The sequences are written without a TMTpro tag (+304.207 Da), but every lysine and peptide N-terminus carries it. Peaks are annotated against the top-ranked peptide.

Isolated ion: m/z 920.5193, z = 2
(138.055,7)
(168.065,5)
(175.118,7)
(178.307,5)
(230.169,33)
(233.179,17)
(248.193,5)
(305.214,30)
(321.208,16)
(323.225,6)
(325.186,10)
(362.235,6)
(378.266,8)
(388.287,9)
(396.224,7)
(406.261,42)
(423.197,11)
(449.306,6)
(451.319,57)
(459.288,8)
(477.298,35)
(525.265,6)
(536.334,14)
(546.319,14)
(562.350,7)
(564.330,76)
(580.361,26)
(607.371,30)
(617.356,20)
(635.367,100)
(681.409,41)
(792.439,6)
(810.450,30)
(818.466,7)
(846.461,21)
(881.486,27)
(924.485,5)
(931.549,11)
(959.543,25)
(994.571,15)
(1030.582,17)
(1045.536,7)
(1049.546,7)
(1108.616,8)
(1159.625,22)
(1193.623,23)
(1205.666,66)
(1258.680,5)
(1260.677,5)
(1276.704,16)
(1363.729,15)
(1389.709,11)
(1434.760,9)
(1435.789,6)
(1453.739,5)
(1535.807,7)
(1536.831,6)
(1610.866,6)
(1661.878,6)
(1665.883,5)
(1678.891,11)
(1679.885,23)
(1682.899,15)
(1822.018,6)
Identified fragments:
451.319 → y1
580.361 → y2
681.409 → y3
810.450 → y4
881.486 → y5
994.571 → y6
1108.616 → y7
1205.666 → y8
1276.704 → y9
1363.729 → y10
1434.760 → y11
406.261 → b1
477.298 → b2
564.330 → b3
635.367 → b4
846.461 → b6
959.543 → b7
1030.582 → b8
1159.625 → b9
1260.677 → b10
1389.709 → b11
562.350 → y2-H2O
792.439 → y4-H2O
459.288 → b2-H2O
546.319 → b3-H2O
617.356 → b4-H2O
378.266 → a1
449.306 → a2
536.334 → a3
607.371 → a4
818.466 → a6
931.549 → a7
325.186 → int(PNL)
396.224 → int(APNL)
525.265 → int(PNLAE)
305.214 → cleaved tag
Candidates, best first:
  TASAPNLAETEK | 0.99
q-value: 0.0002; From protein: Liprin-beta-1 (Ppfibp1, Q8C8U0); Protein's organism: Mus musculus; Neutral mass: 1839.024 Da

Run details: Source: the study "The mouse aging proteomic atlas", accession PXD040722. The sample under study is from Mus musculus. The digesting enzyme was trypsin. For these measurements the instrument was Orbitrap Fusion Lumos.